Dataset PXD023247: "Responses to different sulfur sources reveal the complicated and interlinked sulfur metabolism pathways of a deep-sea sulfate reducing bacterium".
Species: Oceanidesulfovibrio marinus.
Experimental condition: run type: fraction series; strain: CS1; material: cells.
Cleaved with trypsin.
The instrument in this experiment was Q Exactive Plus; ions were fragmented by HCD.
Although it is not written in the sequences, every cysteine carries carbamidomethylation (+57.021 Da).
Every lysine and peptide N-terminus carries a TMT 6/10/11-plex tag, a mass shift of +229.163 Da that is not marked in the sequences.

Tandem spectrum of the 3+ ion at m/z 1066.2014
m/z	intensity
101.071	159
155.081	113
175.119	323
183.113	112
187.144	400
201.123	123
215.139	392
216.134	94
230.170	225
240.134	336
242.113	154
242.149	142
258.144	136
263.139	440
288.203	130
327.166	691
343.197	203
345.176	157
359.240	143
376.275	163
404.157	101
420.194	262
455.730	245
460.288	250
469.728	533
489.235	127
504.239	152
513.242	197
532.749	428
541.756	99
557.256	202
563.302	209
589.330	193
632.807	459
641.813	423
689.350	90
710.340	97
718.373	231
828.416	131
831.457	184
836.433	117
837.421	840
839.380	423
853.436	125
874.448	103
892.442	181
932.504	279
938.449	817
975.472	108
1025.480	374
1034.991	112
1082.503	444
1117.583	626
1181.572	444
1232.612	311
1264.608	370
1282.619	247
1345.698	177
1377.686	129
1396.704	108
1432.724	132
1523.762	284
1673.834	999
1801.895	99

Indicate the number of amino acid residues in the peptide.
Number of residues: 28.

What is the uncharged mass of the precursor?
Evaluating 3 × (m/z − 1.00728) gives 3195.582 Da.

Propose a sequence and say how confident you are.
FADM(ox)EVSGVTIQPGSSLDGQTLEETALR
Reliability: confident, 99%

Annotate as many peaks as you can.
ion	m/z
imm Q	101.071
internal PG	155.081
y1	175.119
internal VT-18	183.113
internal TI-28	187.144
internal VT	201.123
internal TI	215.139
cleaved tag	230.170
internal GVT-18	240.134
internal PGS	242.113
internal IQ	242.149
internal GVT	258.144
y2	288.203
internal TIQ	343.197
internal SGVT	345.176
y3	359.240
y4	460.288
internal PGSSLD	557.256
b3	563.302
y5	589.330
b4	710.340
y6	718.373
y16-18^2+	828.416
y7	831.457
y16^2+	837.421
b5	839.380
b6-64	874.448
y17-18^2+	892.442
y8	932.504
b6	938.449
b7	1025.480
b8	1082.503
y10	1117.583
b9	1181.572
y11	1232.612
b10-18	1264.608
b10	1282.619
y12	1345.698
b11-18	1377.686
y13	1432.724
b12	1523.762
y16	1673.834
y17	1801.895